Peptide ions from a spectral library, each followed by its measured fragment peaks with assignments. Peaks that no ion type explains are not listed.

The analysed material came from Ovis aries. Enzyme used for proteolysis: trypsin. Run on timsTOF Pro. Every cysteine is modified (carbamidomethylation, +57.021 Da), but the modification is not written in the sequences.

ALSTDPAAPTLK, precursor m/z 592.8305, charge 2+
[1000.531, 16][y10] [913.493, 6][y9] [812.450, 13][y8] [697.426, 100][y7] [600.372, 4][y6] [551.315, 9][int. PAAPTL]
[529.334, 15][y5] [488.234, 5][b5] [458.297, 58][y4] [440.287, 7][y4-18] [406.731, 6][y8^2] [361.244, 2][y3]
[355.201, 3][b4-18] [349.214, 17][y7^2] [304.115, 6][int. STD] [286.105, 5][int. STD-18] [240.132, 3][int. PAA]
Posterior probability: 99%

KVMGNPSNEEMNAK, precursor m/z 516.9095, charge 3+
[922.386, 33][y8] [835.361, 68][y7] [818.333, 86][y7-17] [721.318, 43][y6] [703.306, 19][y6-18] [701.816, 21][b13^2]
[592.277, 100][y5] [530.281, 66][b5] [513.249, 91][b5-17] [510.227, 57][y9^2] [501.716, 26][y9-17^2] [463.236, 49][y4]
[332.194, 18][y3] [331.218, 20][a3] [303.112, 21][int. MGN]
Posterior probability: 99%

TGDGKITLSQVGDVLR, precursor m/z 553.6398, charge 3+
[856.461, 10][y8-17] [786.431, 16][b8] [768.441, 8][y7-18] [673.356, 23][b7] [658.391, 66][y6] [572.305, 13][b6]
[559.319, 100][y5] [544.313, 8][y10^2] [459.218, 9][b5] [387.276, 22][y3] [384.724, 19][y7-18^2] [331.126, 10][b4]
Posterior probability: 99%